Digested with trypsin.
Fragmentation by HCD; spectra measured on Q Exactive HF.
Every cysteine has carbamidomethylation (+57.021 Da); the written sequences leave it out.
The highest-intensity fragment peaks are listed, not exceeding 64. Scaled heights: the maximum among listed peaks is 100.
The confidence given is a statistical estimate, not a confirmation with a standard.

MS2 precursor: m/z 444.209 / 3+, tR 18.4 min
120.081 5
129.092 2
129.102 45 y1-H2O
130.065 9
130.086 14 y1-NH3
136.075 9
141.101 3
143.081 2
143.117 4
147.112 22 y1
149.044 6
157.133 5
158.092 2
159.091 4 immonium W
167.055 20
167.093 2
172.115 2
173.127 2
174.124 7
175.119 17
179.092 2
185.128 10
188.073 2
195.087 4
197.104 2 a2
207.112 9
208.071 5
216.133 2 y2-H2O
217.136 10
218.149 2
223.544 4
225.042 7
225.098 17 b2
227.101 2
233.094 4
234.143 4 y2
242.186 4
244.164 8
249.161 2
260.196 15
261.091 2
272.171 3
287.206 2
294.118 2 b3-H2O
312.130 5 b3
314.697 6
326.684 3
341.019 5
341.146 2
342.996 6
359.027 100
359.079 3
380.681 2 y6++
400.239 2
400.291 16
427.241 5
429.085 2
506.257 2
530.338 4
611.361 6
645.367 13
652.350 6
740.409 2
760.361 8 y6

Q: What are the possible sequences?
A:
#1 SHSMKPENWSK (0.99)

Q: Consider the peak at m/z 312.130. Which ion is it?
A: m/z 312.130 is b3: the first 3 residues (SHS), charge 1+.

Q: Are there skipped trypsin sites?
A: Count: 0.

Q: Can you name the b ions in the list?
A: b2 and b3.